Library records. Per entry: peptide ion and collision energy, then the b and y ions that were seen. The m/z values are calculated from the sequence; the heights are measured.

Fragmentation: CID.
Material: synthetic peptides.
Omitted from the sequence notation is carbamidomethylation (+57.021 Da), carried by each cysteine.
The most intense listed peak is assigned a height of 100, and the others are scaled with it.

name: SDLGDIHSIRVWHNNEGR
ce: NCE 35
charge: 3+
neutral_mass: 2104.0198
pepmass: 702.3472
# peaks
232.140 <4> (y2)
316.150 <2> (b3)
361.183 <2> (y3)
363.668 <2> (y6++)
369.674 <2> (b7++)
373.172 <4> (b4)
413.190 <1> (b8++)
456.707 <4> (y7++)
469.733 <2> (b9++)
475.226 <4> (y4)
488.199 <9> (b5)
506.241 <2> (y8++)
547.783 <7> (b10++)
584.292 <15> (y9++)
589.269 <13> (y5)
597.317 <24> (b11++)
601.283 <13> (b6)
640.834 <15> (y10++)
684.350 <100> (y11++)
690.357 <73> (b12++)
726.328 <10> (y6)
738.342 <9> (b7)
752.879 <84> (y12++)
758.886 <4> (b13++)
809.422 <46> (y13++)
815.908 <4> (b14++)
825.374 <6> (b8)
866.935 <18> (y14++)
872.929 <4> (b15++)
895.446 <61> (y15++)
912.407 <6> (y7)
937.451 <24> (b16++)
938.458 <5> (b9)
951.988 <34> (y16++)
965.961 <5> (b17++)
1009.501 <1> (y17++)
1011.476 <4> (y8)
1193.627 <2> (b11)

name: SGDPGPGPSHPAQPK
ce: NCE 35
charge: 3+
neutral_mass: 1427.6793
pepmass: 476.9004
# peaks
145.061 <2> (b2)
260.088 <16> (b3)
414.162 <2> (b5)
508.270 <7> (y10++)
536.780 <7> (y11++)
585.307 <100> (y12++)
642.820 <4> (y13++)

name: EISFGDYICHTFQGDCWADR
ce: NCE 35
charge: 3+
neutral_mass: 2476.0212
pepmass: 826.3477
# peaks
290.146 <1> (y2)
361.183 <4> (y3)
440.174 <2> (y7++)
504.204 <6> (y8++)
547.262 <7> (y4)
577.738 <2> (y9++)
649.283 <2> (b6)
662.287 <2> (b11++)
696.791 <8> (y11++)
707.293 <12> (y5)
735.822 <3> (b12++)
776.806 <36> (y12++)
799.851 <8> (b13++)
812.346 <4> (b7)
833.348 <3> (y13++)
879.341 <35> (y7)
914.880 <32> (y14++)
925.430 <2> (b8)
972.394 <17> (y15++)
1000.904 <96> (y16++)
1007.400 <20> (y8)
1074.439 <25> (y17++)
1085.461 <4> (b9)
1094.449 <2> (b18++)
1117.955 <100> (y18++)
1151.962 <2> (b19++)
1154.468 <3> (y9)
1174.497 <1> (y19++)
1255.516 <2> (y10)

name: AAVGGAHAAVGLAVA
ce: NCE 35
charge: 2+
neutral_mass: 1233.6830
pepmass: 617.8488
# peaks
189.123 <1> (y2)
242.150 <1> (b3)
260.160 <4> (y3)
353.685 <1> (b9++)
430.266 <4> (y5)
488.272 <12> (b12++)
523.791 <82> (b13++)
529.334 <5> (y6)
546.812 <1> (y13++)
564.289 <5> (b7)
573.325 <100> (b14++)
582.330 <2> (y14++)
600.372 <3> (y7)
706.363 <5> (b9)
805.432 <13> (b10)
862.453 <2> (b11)
975.537 <17> (b12)
1046.574 <15> (b13)